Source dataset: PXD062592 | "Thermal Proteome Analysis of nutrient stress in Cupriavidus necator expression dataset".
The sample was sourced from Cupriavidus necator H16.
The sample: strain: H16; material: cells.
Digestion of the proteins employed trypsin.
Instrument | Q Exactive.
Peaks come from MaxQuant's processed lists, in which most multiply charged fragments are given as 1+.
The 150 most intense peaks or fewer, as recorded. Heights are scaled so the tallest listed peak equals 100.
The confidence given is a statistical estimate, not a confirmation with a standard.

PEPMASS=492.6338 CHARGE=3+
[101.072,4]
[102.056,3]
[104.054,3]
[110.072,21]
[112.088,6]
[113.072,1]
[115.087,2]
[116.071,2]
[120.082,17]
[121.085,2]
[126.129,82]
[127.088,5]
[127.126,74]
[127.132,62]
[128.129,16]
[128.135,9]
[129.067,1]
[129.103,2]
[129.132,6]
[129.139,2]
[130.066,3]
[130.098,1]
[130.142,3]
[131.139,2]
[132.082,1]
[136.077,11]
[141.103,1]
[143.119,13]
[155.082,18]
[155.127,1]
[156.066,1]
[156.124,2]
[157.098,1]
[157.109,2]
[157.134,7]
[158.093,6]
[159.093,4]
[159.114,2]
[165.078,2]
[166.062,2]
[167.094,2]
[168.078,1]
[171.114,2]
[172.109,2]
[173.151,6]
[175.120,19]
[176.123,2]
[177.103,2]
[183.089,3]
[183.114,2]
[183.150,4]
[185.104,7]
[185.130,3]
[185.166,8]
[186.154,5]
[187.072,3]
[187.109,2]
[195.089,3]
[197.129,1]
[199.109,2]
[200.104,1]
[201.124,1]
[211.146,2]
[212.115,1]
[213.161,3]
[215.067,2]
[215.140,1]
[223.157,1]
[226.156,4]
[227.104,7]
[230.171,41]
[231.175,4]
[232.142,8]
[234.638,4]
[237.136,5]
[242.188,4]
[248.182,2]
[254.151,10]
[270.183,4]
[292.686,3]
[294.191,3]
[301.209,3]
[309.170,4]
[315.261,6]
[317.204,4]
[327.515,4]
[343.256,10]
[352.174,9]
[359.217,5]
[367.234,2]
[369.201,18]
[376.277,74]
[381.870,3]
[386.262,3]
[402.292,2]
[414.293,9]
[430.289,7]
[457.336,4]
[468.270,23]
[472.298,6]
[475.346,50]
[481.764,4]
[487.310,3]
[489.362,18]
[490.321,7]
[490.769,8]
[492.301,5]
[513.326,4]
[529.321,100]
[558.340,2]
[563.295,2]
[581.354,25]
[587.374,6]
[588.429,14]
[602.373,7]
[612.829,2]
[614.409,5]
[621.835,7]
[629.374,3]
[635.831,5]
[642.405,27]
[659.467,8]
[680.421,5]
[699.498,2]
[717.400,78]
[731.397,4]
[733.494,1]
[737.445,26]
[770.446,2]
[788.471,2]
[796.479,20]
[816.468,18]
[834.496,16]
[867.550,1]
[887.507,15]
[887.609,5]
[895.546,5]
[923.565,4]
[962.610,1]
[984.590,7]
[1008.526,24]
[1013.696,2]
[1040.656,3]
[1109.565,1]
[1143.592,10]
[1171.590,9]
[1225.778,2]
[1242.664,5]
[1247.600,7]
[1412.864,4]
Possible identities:
1) [TMT6plex]-LADIPGVIVHGR, probability 99%
Calculated monoisotopic mass: 1474.8823 Da; Precursor mass error: -1.8 ppm; Intensity explained: 50%; Backbone bonds with an ion: 11 of 11; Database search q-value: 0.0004; From protein: Proline iminopeptidase (pip, Q0JY77); Protein positions: 255-266; Measured neutral mass: 1474.880 Da; Order taken from the database: none
Peak assignments: immonium H = 110.072 | immonium R-NH3 = 112.088 | reporter ion = 126.129 | reporter ion = 127.126 | reporter ion = 127.132 | reporter ion = 128.129 | reporter ion = 128.135 | reporter ion = 129.132 | reporter ion = 129.139 | reporter ion = 130.142 | reporter ion = 131.139 | y1-H2O = 157.109 | y1-NH3 = 158.093 | y1 = 175.120 | y1 M+1 = 176.123 | y3 2+ = 185.104 | whole tag = 230.171 | whole tag M+1 = 231.175 | y2 = 232.142 | y4 2+ = 234.638 | int PGV = 254.151 | int GVI = 270.183 | a1 = 315.261 | b1 = 343.256 | y3-NH3 = 352.174 | int IPGV = 367.234 | y3 = 369.201 | b2 = 414.293 | y4 = 468.270 | b3 = 529.321 | y5 = 581.354 | a4 = 614.409 | b4 = 642.405 | y6 = 680.421 | y7 = 737.445 | b6 = 796.479 | y8 = 834.496 | a7 = 867.550 | b7 = 895.546